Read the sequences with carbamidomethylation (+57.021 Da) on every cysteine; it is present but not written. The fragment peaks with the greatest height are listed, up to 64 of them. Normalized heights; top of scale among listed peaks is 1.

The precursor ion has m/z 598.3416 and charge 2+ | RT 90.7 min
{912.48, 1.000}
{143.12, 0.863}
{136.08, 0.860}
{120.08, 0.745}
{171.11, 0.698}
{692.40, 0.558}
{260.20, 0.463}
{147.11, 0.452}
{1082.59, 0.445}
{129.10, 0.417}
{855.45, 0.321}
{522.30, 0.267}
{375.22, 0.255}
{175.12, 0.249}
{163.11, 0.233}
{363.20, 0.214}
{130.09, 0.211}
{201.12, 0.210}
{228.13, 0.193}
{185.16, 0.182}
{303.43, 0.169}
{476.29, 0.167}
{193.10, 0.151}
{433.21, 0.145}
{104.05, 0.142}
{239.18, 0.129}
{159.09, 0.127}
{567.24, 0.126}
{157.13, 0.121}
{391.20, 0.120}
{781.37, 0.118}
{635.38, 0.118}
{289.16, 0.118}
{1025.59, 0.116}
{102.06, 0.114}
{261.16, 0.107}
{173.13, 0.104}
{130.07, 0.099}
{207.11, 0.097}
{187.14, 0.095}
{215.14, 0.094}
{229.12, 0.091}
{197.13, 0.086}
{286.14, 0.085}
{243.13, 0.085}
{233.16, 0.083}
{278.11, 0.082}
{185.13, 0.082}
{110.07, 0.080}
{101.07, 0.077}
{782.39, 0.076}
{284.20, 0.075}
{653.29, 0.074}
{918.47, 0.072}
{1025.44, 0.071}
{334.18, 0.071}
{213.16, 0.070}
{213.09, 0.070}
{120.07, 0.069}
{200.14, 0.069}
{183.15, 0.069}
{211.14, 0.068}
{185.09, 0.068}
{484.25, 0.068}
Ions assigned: y1 +K at 147.11; y2 +L at 260.20; y3 +D at 375.22; y4 +F at 522.30; y5 +L at 635.38; y6 +G at 692.40; y7 +Y at 855.45; y8 +G at 912.48; y10 +GL at 1082.59; b2 +LG at 171.11; b3 +L at 284.20; y1-H2O at 129.10; y1-NH3 at 130.09; b9-H2O at 918.47; a2 at 143.12; internal DL-CO at 201.12; internal GLG at 228.13; internal DL at 229.12; internal LF-CO at 233.16; internal LF at 261.16; internal GYG at 278.11; internal LGY at 334.18; internal GLGY at 391.20; internal GLFD at 433.21; imm F at 120.08; imm Y at 136.08
Best match: LGLGYGLFDLK, probability 99%
Modified residues: none | Monoisotopic mass: 1194.6649 Da | Intensity explained: 68% | Cleavages seen: 10 of 10 | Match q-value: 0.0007 | Precursor neutral mass: 1194.669 Da

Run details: Digestion was done with trypsin. How were the ions fragmented? By HCD.